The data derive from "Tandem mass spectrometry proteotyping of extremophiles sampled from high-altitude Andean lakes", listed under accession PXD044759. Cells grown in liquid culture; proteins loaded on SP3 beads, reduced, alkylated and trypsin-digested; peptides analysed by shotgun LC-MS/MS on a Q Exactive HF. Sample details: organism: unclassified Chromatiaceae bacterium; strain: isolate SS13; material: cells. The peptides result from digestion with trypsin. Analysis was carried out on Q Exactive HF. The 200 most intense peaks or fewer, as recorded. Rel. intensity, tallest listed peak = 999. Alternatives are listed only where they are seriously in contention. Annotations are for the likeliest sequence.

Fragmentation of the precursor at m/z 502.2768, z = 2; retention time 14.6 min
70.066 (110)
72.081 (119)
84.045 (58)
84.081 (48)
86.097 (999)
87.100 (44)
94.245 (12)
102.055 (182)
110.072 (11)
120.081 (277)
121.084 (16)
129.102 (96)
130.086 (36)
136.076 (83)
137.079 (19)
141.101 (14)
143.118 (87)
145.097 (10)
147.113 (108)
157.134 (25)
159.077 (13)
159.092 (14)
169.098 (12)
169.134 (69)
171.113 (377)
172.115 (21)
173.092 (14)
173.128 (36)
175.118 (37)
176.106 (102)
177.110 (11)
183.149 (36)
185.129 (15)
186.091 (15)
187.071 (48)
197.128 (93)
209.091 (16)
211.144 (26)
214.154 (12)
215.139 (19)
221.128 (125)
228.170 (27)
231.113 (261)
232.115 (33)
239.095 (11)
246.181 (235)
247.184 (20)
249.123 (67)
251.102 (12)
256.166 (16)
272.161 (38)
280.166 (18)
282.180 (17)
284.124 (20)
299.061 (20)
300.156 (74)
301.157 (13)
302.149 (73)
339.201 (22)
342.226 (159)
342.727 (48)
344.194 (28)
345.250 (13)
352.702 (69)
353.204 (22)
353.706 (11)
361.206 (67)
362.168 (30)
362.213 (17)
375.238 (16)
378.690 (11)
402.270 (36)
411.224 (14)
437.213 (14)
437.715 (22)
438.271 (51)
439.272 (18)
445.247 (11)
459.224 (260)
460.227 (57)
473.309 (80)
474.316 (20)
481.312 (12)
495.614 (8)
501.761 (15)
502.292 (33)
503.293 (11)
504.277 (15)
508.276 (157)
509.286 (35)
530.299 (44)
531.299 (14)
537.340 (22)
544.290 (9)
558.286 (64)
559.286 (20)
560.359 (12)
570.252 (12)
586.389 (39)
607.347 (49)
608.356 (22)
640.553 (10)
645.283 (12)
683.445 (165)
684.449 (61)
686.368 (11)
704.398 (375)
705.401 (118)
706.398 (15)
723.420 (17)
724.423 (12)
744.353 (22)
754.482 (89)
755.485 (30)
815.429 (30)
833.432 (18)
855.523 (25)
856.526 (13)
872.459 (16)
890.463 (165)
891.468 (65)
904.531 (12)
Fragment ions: 147.113 is y1 +K, 246.181 is y2 +V, 361.206 is y3 +D, 508.276 is y4 +F, 607.347 is y5 +V, 704.398 is y6 +P, 352.702 is y6^2, 833.432 is y7 +E, 890.463 is y8 +G, 171.113 is b2 +IG, 300.156 is b3 +E, 129.102 is y1-18, 130.086 is y1-17, 228.170 is y2-18, 344.194 is y6-17^2, 815.429 is y7-18, 872.459 is y8-18, 143.118 is a2, 272.161 is a3, 159.077 is internal-GE-28, 169.134 is internal-PV-28, 187.071 is internal-GE, 197.128 is internal-PV, 284.124 is internal-GEP, 362.168 is internal-VFD, 459.224 is internal-PVFD, 70.066 is immonium P, 72.081 is immonium V, 84.045 is immonium E-18, 84.081 is immonium K-17, 86.097 is immonium L/I, 102.055 is immonium E, 120.081 is immonium F, 87.100 is immonium L/I isotope, 121.084 is immonium F isotope, 172.115 is b2 isotope, 247.184 is y2 isotope, 301.157 is b3 isotope, 353.204 is y6^2 isotope, 353.706 is y6^2 2nd isotope, 362.213 is y3 isotope, 460.227 is internal-PVFD isotope, 705.401 is y6 isotope, 706.398 is y6 2nd isotope, 891.468 is y8 isotope
Suggested sequence: IGEPVFDVK (confidence 50%); or LGEPVFDVK (confidence 50%)
Neutral mass: 1002.539 Da